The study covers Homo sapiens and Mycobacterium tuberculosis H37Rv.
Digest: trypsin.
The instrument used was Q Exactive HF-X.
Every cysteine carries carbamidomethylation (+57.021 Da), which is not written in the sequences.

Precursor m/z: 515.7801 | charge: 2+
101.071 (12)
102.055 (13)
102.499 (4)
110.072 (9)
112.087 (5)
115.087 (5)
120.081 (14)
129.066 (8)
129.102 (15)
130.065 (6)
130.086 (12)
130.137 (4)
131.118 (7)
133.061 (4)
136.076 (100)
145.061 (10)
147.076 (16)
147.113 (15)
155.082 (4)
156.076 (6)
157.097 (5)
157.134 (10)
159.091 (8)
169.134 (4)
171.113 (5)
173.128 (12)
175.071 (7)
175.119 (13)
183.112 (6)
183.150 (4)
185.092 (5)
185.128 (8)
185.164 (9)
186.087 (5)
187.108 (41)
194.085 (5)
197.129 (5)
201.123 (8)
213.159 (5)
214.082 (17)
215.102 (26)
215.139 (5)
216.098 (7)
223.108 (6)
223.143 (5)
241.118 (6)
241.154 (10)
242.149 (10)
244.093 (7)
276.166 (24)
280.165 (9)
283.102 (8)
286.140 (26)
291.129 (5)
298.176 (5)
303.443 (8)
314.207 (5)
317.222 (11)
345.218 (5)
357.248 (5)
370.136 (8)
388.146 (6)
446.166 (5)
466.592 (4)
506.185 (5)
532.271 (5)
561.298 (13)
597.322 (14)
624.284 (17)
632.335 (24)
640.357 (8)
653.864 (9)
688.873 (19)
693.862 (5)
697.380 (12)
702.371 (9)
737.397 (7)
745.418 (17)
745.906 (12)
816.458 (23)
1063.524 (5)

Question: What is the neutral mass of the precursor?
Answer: Take the m/z, subtract 1.00728, multiply what remains by 2, and you get 1029.546 Da.

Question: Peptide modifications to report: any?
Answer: Nope.

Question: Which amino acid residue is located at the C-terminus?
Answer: That is arginine (R).

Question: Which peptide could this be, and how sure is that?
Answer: DVALAGLDTR (high)

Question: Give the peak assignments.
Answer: 112.087 immonium R-NH3; 175.119 y1+; 187.108 a2+; 215.102 b2+; 242.149 int. LAG; 276.166 y2+; 286.140 b3+; 561.298 y5+; 632.335 y6+; 745.418 y7+; 816.458 y8+